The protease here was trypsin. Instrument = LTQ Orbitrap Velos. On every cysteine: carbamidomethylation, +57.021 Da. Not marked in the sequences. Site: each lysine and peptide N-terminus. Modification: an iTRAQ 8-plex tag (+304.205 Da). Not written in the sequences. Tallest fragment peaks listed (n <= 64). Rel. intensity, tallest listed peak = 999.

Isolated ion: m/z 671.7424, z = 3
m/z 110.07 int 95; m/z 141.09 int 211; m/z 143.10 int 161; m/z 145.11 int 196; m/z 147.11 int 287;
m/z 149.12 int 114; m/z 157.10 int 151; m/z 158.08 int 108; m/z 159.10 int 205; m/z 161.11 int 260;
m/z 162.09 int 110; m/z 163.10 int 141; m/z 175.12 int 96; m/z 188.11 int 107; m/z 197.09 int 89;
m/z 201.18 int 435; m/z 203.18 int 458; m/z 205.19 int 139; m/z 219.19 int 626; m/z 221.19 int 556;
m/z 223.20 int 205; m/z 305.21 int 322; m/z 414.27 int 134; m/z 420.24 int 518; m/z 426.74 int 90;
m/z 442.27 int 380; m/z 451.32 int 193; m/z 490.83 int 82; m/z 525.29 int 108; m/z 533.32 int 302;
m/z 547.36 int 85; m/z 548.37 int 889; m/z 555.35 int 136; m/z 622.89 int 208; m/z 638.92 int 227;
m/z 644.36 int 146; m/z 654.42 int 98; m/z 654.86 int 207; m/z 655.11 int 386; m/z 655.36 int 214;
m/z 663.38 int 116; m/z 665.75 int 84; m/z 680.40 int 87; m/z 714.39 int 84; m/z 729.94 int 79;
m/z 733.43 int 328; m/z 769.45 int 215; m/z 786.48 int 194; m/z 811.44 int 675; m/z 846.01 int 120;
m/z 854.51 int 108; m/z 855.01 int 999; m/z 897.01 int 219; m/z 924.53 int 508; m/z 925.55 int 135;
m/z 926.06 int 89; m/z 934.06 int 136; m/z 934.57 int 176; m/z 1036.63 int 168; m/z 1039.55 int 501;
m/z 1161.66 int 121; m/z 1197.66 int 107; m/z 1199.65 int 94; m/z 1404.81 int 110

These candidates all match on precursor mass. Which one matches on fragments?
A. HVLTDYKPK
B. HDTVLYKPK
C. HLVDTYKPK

The answer is HLVDTYKPK, option C. Per candidate, the matched b and y ions number 8 for A, 6 for B and 12 for C.

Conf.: confident, 99%
Annotation: 110.07 = H immonium; 305.21 = whole tag; 414.27 = a1; 426.74 = b5-H2O++; 442.27 = b1; 451.32 = y1; 490.83 = y3++; 548.37 = y2; 555.35 = b2; 622.89 = y5++; 654.42 = b3; 665.75 = parent-H2O+++; 680.40 = y6++; 729.94 = y7++; 733.43 = b7++; 769.45 = b4; 786.48 = y8++